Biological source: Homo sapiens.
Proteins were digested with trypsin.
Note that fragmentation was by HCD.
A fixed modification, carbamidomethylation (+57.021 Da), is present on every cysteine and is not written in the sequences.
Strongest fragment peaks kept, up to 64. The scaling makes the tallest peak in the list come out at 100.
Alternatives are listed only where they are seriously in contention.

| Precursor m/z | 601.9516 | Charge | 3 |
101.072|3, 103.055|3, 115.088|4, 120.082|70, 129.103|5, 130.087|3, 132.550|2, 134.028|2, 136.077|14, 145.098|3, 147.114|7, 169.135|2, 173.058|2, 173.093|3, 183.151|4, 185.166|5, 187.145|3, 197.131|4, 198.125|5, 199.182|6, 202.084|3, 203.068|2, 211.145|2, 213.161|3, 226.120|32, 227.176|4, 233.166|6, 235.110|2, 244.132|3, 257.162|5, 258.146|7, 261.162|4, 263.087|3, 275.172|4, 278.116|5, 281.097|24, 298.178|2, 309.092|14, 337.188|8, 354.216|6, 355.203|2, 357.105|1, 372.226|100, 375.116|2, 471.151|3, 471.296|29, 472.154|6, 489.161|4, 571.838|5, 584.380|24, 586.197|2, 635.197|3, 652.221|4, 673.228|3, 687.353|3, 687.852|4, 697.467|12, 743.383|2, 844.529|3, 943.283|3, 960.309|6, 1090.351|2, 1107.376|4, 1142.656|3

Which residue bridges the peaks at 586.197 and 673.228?
Gap 87.031: serine (S), residue mass 87.032.

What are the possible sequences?
CFYN[+0.9840]SDGDFLIVPQK [confident, 99%]

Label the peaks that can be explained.
101.072 imm(Q)
120.082 imm(F)
129.103 y1-H2O
130.087 y1-NH3
136.077 imm(Y)
147.114 y1
169.135 int. VP-CO
173.058 int. DG
185.166 int. IV-CO
197.131 int. VP
198.125 int. PQ-CO
199.182 int. LI-CO
203.068 int. N[+0.9840]S
213.161 int. IV
226.120 int. PQ
227.176 int. LI
233.166 int. FL-CO
257.162 y2-H2O
258.146 y2-NH3
261.162 int. FL
275.172 y2
354.216 y3-H2O
355.203 y3-NH3
372.226 y3
375.116 int. N[+0.9840]SDG
471.296 y4
584.380 y5
586.197 b4
673.228 b5
697.467 y6
844.529 y7
943.283 b8-NH3
960.309 b8
1090.351 b9-NH3
1107.376 b9

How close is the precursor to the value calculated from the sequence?
The m/z should be 601.9468 in theory, so the error is +8.0 ppm.

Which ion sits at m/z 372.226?
The signal at m/z 372.226 is annotated y3: the last 3 residues (PQK), charge 1+.

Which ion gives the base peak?
That's y3 at m/z 372.226, in other words the last 3 residues (PQK), charge 1+.